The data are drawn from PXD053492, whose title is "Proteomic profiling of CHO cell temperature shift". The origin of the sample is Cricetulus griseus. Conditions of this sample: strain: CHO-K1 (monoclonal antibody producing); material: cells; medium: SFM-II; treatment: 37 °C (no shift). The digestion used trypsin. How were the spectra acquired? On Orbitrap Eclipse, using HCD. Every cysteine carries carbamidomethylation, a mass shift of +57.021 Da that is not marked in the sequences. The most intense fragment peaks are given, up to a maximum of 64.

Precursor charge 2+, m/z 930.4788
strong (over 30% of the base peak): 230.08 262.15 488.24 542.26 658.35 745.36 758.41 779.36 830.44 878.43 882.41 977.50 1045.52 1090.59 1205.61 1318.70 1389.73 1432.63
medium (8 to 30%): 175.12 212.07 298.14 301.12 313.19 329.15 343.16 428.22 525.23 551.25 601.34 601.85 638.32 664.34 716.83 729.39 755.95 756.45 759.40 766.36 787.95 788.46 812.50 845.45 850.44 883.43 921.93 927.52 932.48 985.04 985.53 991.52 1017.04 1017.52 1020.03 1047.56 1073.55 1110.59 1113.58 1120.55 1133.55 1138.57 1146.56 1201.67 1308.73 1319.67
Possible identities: {"DNIQALDIFTAGLPESR": "confident, 99%"}
Elemental formula: C81H130N22O28 | Theoretical neutral mass: 1858.9425 Da | Precursor error: +0.3 ppm | Share of listed intensity explained: 48% | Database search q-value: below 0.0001 | Protein's organism: Cricetulus griseus | Residues whose order the peaks leave open: D1-N2, P14-E15
Peak identities: y1 at 175.12 | b2-H2O at 212.07 | b2 at 230.08 | y2 at 262.15 | internal-IQA at 313.19 | b3 at 343.16 | internal-QALD at 428.22 | y4 at 488.24 | b5-NH3 at 525.23 | b5 at 542.26 | y5 at 601.34 | b6-NH3 at 638.32 | y6 at 658.35 | y7 at 729.39 | y14²⁺ at 759.40 | y8 at 830.44 | y9 at 977.50 | y10-NH3 at 1073.55 | y10 at 1090.59 | y11 at 1205.61 | y12 at 1318.70 | y13 at 1389.73